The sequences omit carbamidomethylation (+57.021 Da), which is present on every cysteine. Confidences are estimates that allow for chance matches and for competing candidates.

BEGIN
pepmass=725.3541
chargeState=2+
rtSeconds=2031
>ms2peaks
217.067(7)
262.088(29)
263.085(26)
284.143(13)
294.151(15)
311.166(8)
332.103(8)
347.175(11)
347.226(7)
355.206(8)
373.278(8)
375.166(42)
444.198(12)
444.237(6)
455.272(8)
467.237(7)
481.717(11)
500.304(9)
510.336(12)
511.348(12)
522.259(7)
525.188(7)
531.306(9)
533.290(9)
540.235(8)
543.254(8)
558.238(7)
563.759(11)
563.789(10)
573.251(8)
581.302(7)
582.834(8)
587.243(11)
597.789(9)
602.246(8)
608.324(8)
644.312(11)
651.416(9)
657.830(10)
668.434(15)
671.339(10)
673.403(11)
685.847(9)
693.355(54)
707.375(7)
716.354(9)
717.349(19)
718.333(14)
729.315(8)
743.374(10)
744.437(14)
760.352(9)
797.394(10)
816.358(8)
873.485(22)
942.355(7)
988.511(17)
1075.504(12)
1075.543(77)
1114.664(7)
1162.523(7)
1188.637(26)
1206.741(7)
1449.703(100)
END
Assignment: M(+15.99)NLSDEAYHLIK
Match probability: 99%
Formula: C63H100N16O21S; Theoretical neutral mass: 1448.6970 Da; Matched intensity: 50%; Bonds covered: 8 of 11; Protein: Transcription termination/antitermination protein NusG (nusG, A0A0H3CCY8); Position in protein: 77-88; Taxon: Caulobacter vibrioides; Observed mass: 1448.694 Da; Residues the ladder does not order: M1-N2, L10-K12
What each peak is: b2 262.088; a3 347.175; y3 373.278; b3 375.166; b4-H2O 444.198; y4 510.336; b10-NH3^2 587.243; y5 673.403; precursor-CH4SO^2 693.355; precursor-H2O^2 716.354; y6 744.437; y7 873.485; y8 988.511; y9 1075.543; y10 1188.637; precursor 1449.703

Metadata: The biological source of the sample is Caulobacter vibrioides NA1000. Experimental condition: strain: NA1000; material: whole cells. The enzyme used for digestion was trypsin. Which instrument? timsTOF Pro.